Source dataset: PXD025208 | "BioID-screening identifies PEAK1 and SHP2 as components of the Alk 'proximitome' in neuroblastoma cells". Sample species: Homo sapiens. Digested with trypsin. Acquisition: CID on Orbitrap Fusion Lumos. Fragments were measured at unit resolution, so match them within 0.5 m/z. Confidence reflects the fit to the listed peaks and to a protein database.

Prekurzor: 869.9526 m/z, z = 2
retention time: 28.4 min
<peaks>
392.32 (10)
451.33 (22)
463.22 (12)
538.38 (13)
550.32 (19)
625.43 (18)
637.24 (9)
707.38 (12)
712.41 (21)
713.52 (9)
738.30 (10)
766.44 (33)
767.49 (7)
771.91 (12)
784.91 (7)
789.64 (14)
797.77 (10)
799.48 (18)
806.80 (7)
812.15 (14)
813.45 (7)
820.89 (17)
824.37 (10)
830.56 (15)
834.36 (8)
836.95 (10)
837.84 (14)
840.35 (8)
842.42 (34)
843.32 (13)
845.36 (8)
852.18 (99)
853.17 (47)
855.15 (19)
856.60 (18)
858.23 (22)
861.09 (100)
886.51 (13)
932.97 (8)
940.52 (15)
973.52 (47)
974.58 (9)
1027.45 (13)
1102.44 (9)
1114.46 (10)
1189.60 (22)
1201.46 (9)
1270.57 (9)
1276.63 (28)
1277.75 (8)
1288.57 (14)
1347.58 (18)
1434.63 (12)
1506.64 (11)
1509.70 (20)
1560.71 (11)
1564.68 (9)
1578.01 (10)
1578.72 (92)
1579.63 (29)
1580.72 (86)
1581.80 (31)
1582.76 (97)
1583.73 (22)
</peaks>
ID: [+304.2071]-SASSESSSSSSK[+304.2071]
ID confidence: secure, 99%
Modifications: a TMTpro tag on the N-terminus and a TMTpro tag on K12
Calculated mass: 1737.8878 Da
Mass error: +1.6 ppm
Share of listed intensity explained: 37%
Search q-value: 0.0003
From protein: Transcription initiation factor IIE subunit beta (GTF2E2, P29084)
Organism: Homo sapiens
Order taken from the database: none
What each peak is: 392.32 -> b1, 451.33 -> y1, 463.22 -> b2, 538.38 -> y2, 550.32 -> b3, 625.43 -> y3, 637.24 -> b4, 712.41 -> y4, 713.52 -> y4 13C, 766.44 -> b5, 767.49 -> b5 13C, 799.48 -> y5, 861.09 -> precursor-H2O²⁺, 886.51 -> y6, 940.52 -> b7, 973.52 -> y7, 974.58 -> y7 13C, 1027.45 -> b8, 1102.44 -> y8, 1114.46 -> b9, 1189.60 -> y9, 1201.46 -> b10, 1270.57 -> b11-H2O, 1276.63 -> y10, 1277.75 -> y10 13C, 1288.57 -> b11, 1347.58 -> y11